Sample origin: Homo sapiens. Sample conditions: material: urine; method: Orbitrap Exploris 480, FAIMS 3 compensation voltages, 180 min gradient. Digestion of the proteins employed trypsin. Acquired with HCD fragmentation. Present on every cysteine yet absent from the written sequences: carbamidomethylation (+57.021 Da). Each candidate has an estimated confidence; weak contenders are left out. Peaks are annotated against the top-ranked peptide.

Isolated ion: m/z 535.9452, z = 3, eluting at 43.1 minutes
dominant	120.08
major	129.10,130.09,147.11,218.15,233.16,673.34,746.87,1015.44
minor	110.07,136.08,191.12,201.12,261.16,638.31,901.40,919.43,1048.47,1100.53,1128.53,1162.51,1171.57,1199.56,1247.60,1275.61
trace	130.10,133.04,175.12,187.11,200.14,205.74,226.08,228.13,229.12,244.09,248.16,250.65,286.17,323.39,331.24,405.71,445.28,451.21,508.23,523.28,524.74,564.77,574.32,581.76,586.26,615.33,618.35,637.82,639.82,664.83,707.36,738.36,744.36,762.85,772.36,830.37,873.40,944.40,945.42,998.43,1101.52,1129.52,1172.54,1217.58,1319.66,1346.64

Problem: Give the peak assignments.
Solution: 120.08: imm F, 129.10: y1-H2O, 130.09: y1-NH3, 147.11: y1, 187.11: int. SV, 200.14: y2-H2O, 201.12: y2-NH3, 218.15: y2, 226.08: int. EN-H2O, 228.13: int. NL, 229.12: int. VE, 233.16: a2, 244.09: int. EN, 261.16: b2, 331.24: y3, 445.28: y4, 523.28: y9²⁺, 574.32: y5, 637.82: y11²⁺, 638.31: b11²⁺, 664.83: y12-NH3²⁺, 673.34: y12²⁺, 738.36: y13-NH3²⁺, 746.87: y13²⁺, 1247.60: a11, 1275.61: b11

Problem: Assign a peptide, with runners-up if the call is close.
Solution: IFANDRESVENLAK
Probability correct: 99%
Competing matches: none

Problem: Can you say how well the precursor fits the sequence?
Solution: m/z calculated: 535.9459. Resulting error: -1.3 ppm.